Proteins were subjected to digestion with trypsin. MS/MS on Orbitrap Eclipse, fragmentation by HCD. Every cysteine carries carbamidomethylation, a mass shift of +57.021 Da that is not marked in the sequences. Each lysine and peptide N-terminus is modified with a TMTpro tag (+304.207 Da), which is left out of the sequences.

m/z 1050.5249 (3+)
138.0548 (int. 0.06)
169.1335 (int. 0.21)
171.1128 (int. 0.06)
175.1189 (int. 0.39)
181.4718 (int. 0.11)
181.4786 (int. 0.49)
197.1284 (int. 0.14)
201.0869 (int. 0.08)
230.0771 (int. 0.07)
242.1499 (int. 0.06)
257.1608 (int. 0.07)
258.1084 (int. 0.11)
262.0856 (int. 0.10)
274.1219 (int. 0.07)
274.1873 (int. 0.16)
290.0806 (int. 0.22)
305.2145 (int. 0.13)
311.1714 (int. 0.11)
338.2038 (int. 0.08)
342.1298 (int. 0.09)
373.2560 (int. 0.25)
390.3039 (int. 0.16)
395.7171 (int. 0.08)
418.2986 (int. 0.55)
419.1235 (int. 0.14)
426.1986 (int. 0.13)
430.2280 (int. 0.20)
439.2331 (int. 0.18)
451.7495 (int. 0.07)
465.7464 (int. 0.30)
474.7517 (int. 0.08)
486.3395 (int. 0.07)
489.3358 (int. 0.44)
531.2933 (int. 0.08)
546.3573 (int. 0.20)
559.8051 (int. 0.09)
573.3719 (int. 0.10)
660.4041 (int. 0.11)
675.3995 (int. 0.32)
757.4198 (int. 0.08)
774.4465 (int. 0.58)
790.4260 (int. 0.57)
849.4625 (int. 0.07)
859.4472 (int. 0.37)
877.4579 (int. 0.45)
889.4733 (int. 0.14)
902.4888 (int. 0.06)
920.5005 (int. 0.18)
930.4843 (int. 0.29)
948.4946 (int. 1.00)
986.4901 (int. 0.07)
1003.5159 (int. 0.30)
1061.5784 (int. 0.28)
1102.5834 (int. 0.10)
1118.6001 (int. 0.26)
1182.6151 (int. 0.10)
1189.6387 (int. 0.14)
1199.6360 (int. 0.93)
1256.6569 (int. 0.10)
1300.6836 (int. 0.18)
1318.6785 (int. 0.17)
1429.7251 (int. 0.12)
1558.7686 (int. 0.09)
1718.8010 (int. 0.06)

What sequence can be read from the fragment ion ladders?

The precursor, m/z 1050.5249 with charge state 3+, has neutral mass 3148.553 Da.

y ladder, read from the C-terminal end, beginning with water plus a proton (19.018):
y1 175.1189: +156.1011 = R
y2 274.1873: +99.0684 = V
y3 373.2560: +99.0687 = V
y4 486.3395: +113.0835 = L/I
y5 573.3719: +87.0324 = S
y6 660.4041: +87.0322 = S
y7 774.4465: +114.0424 = N
y8 889.4733: +115.0268 = D
y9 1003.5159: +114.0426 = N
y10 1102.5834: +99.0675 = V
y11 1199.6360: +97.0526 = P
y12 1300.6836: +101.0476 = T
y13 1429.7251: +129.0415 = E
y14 1558.7686: +129.0435 = E
y15 1718.8010: +160.0324 = C(+57.02)
Final y -> MH+: 1430.76 = an unassigned stretch

Reading the b ions from the N-terminus, with a proton (1.007) as the start:
b1 418.2986: +417.2913 = L/I with the terminal +304.21
b2 489.3358: +71.0372 = A
b3 546.3573: +57.0215 = G
b4 675.3995: +129.0422 = E
b5 790.4260: +115.0265 = D
b6 877.4579: +87.0319 = S
b7 948.4946: +71.0367 = A
b8 1061.5784: +113.0838 = L/I
b9 1118.6001: +57.0217 = G
b10 1189.6387: +71.0386 = A
b11 1318.6785: +129.0398 = E

Between the cleavages of b 1318.6785 and y 1718.8010, by the precursor mass: 113.09 = L/I

Match = LAGEDSALGAELCEETPVNDNSSIVVR, mass (calc.) = 3148.552 Da. Telling L from I takes more than these masses.

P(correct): 0.99
Matched peaks: internal PV-28 169.13 | internal LG 171.11 | y1 175.12 | internal PV 197.13 | internal AE 201.09 | internal ND 230.08 | internal ALG 242.15 | y2-17 257.16 | internal AGE 258.11 | internal CE-28 262.09 | internal LC 274.12 | y2 274.19 | internal CE 290.08 | whole tag 305.21 | internal PVN 311.17 | y3 373.26 | a1 390.30 | b1 418.30 | internal CEE 419.12 | internal PVND 426.20 | y4 486.34 | b2 489.34 | b3 546.36 | y5 573.37 | y6 660.40 | b4 675.40 | y7-17 757.42 | y7 774.45 | b5 790.43 | a6 849.46 | b6-18 859.45 | b6 877.46 | y8 889.47 | a7 920.50 | b7-18 930.48 | b7 948.49 | y9-17 986.49 | y9 1003.52 | b8 1061.58 | y10 1102.58 | b9 1118.60 | y11-17 1182.62 | b10 1189.64 | y11 1199.64 | y12 1300.68 | b11 1318.68 | y13 1429.73 | y14 1558.77 | y15 1718.80